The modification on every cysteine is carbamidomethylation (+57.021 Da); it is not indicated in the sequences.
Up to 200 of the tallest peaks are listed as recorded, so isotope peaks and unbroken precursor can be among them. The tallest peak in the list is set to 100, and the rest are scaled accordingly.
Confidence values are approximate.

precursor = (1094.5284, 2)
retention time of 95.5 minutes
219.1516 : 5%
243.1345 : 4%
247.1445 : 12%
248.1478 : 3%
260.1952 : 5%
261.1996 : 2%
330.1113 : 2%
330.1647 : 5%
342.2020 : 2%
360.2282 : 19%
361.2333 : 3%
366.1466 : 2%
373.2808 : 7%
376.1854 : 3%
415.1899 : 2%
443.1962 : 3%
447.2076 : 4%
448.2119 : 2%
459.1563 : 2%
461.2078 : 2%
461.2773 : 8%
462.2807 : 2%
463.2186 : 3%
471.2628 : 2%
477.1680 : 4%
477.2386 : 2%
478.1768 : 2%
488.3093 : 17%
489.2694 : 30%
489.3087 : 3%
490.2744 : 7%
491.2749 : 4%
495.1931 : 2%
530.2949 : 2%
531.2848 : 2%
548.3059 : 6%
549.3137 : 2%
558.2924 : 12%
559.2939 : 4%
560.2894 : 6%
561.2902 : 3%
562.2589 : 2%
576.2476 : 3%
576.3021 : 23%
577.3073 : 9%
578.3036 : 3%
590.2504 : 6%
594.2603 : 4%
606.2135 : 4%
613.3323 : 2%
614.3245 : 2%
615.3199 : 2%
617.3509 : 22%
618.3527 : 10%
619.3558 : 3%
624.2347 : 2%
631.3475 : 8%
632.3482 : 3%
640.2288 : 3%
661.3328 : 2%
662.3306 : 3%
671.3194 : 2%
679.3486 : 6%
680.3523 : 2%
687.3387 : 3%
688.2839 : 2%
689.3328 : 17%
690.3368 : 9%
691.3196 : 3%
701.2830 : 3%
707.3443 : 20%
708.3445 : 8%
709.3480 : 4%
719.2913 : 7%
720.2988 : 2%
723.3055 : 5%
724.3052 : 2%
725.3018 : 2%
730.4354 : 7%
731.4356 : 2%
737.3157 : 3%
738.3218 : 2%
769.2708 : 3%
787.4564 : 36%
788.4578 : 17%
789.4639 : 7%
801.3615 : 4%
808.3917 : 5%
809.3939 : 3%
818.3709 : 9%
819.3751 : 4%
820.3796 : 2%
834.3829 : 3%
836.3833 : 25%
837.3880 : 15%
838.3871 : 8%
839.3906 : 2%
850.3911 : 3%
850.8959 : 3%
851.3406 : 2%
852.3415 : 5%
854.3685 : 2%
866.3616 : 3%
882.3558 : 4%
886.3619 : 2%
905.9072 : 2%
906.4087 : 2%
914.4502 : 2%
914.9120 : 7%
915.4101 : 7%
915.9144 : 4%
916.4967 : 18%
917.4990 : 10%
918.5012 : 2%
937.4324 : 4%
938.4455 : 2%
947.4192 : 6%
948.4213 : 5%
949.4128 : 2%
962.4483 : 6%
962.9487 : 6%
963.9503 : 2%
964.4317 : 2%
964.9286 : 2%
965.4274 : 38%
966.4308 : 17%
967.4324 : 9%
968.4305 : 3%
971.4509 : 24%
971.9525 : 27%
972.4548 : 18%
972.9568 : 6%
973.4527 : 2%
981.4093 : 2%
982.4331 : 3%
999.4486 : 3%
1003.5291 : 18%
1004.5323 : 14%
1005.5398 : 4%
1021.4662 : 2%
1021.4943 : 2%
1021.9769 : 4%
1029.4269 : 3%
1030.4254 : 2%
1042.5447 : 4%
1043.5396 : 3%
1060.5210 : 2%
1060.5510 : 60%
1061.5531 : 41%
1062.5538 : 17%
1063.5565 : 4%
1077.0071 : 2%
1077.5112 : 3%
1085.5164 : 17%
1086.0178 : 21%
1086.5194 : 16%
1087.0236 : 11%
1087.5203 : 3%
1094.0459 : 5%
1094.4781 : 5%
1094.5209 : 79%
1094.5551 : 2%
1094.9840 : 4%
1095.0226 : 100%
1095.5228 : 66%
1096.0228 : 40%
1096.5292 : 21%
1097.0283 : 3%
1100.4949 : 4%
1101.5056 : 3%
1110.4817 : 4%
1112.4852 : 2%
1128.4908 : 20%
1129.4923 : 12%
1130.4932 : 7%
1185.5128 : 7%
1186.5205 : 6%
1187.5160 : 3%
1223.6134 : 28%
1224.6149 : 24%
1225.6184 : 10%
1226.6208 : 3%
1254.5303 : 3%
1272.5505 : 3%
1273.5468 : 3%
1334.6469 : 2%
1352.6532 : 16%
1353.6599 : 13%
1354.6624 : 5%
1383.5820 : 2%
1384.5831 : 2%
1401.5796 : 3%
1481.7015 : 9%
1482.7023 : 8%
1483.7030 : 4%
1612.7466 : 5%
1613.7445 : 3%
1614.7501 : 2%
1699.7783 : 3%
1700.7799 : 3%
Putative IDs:
  FVLESMEEYGSEGLEDLLK [very high]
Formula: C97H150N20O35S
Error: +5.9 ppm
Matched intensity: 86%
Order not shown by the fragments: F1-V2, L18-K19
Peaks accounted for:
a2: 219.1516
int LE: 243.1345
b2: 247.1445
b2 13C: 248.1478
y2: 260.1952
y2 13C: 261.1996
int LES: 330.1647
int VLE: 342.2020
b3: 360.2282
b3 13C: 361.2333
y3: 373.2808
int LESM: 461.2078
a4: 461.2773
a4 13C: 462.2807
b4-H2O: 471.2628
int ESME: 477.1680
y4: 488.3093
b4: 489.2694
y4 13C: 489.3087
b4 13C: 490.2744
b4 13C2: 491.2749
a5: 548.3059
a5 13C: 549.3137
b5-H2O: 558.2924
b5-H2O 13C: 559.2939
b5: 576.3021
b5 13C: 577.3073
y5: 617.3509
y5 13C: 618.3527
y5 13C2: 619.3558
a6: 679.3486
a6 13C: 680.3523
b6-H2O: 689.3328
b6-H2O 13C: 690.3368
b6: 707.3443
b6 13C: 708.3445
b6 13C2: 709.3480
y6: 730.4354
y6 13C: 731.4356
y7: 787.4564
y7 13C: 788.4578
y7 13C2: 789.4639
a7: 808.3917
a7 13C: 809.3939
b7-H2O: 818.3709
b7-H2O 13C: 819.3751
b7-H2O 13C2: 820.3796
b7: 836.3833
b7 13C: 837.3880
b7 13C2: 838.3871
b7 13C3: 839.3906
y15²⁺: 850.3911
y15²⁺ 13C: 850.8959
y16-H2O²⁺: 905.9072
y16-H2O²⁺ 13C: 906.4087
y16²⁺: 914.9120
y16²⁺ 13C: 915.4101
y16²⁺ 13C2: 915.9144
y8: 916.4967
y8 13C: 917.4990
y8 13C2: 918.5012
a8: 937.4324
b8-H2O: 947.4192
b8-H2O 13C: 948.4213
y17-H2O²⁺: 962.4483
y17-H2O²⁺ 13C: 962.9487
b8: 965.4274
b8 13C: 966.4308
b8 13C2: 967.4324
b8 13C3: 968.4305
y17²⁺: 971.4509
y17²⁺ 13C: 971.9525
y17²⁺ 13C2: 972.4548
y17²⁺ 13C3: 972.9568
y9: 1003.5291
y9 13C: 1004.5323
y9 13C2: 1005.5398
y10-H2O: 1042.5447
y10-H2O 13C: 1043.5396
y10: 1060.5510
y10 13C: 1061.5531
y10 13C2: 1062.5538
y10 13C3: 1063.5565
prec-H2O²⁺: 1085.5164
prec-H2O²⁺ 13C: 1086.0178
prec-H2O²⁺ 13C2: 1086.5194
prec-H2O²⁺ 13C3: 1087.0236
prec²⁺: 1094.5209
prec²⁺ 13C: 1095.0226
prec²⁺ 13C2: 1095.5228
prec²⁺ 13C3: 1096.0228
a9: 1100.4949
a9 13C: 1101.5056
b9-H2O: 1110.4817
b9: 1128.4908
b9 13C: 1129.4923
b9 13C2: 1130.4932
b10: 1185.5128
b10 13C: 1186.5205
b10 13C2: 1187.5160
y11: 1223.6134
y11 13C: 1224.6149
y11 13C2: 1225.6184
y11 13C3: 1226.6208
b11-H2O: 1254.5303
b11: 1272.5505
b11 13C: 1273.5468
y12-H2O: 1334.6469
y12: 1352.6532
y12 13C: 1353.6599
y12 13C2: 1354.6624
b12-H2O: 1383.5820
b12-H2O 13C: 1384.5831
b12: 1401.5796
y13: 1481.7015
y13 13C: 1482.7023
y13 13C2: 1483.7030
y14: 1612.7466
y14 13C: 1613.7445
y14 13C2: 1614.7501
y15: 1699.7783
y15 13C: 1700.7799

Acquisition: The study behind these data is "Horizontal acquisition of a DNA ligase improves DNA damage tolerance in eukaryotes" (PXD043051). organism=Adineta vaga. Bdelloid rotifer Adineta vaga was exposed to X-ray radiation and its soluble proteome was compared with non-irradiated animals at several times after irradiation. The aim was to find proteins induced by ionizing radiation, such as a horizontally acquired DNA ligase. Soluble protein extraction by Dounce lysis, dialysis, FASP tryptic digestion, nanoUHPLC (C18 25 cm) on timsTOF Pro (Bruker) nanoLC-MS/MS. Sample details: material: whole animal soluble protein extract. The peptides come from proteins digested with trypsin. The instrument was timsTOF Pro.